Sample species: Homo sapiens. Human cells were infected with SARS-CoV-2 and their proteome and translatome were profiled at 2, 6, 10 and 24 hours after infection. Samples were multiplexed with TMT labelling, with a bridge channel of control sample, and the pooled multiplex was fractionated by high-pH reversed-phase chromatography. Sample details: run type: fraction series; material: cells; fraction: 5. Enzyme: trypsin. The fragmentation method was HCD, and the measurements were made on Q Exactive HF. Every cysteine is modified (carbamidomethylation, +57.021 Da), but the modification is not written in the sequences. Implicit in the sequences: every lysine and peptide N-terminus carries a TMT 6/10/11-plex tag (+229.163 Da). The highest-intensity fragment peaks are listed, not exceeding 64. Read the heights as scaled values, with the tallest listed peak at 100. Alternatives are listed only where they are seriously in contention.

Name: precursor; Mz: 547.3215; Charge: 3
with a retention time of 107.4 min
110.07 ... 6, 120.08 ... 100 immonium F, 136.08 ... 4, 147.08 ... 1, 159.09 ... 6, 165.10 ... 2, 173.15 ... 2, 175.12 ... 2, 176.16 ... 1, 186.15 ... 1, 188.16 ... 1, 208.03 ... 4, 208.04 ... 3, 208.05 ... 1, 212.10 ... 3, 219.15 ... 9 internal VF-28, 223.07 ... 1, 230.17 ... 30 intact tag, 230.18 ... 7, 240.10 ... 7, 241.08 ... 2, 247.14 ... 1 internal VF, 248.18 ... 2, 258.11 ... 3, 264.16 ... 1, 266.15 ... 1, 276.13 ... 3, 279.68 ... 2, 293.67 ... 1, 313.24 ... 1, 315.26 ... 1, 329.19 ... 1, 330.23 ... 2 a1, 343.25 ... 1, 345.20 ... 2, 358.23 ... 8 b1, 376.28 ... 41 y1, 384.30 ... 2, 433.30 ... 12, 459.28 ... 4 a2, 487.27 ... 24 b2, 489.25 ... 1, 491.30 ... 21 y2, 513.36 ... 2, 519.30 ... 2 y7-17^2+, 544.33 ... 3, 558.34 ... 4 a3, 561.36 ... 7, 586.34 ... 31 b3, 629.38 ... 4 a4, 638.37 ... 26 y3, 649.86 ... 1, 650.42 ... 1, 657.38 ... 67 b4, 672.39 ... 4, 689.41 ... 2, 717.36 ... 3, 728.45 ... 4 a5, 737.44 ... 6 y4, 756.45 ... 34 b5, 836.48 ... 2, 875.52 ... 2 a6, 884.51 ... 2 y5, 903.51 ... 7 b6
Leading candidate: QEVAVFVFDK
Estimated confidence: confident
Lower-ranked matches: none in contention
Elemental formula: C72[13C]8H124N14[15N]2O20
Monoisotopic mass: 1638.9387 Da
Precursor error: +2.4 ppm
Matched intensity: 79%
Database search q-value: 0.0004
Source protein: SCY1-like protein 2 (SCYL2, Q6P3W7)
Protein positions: 59-68
Taxon: Homo sapiens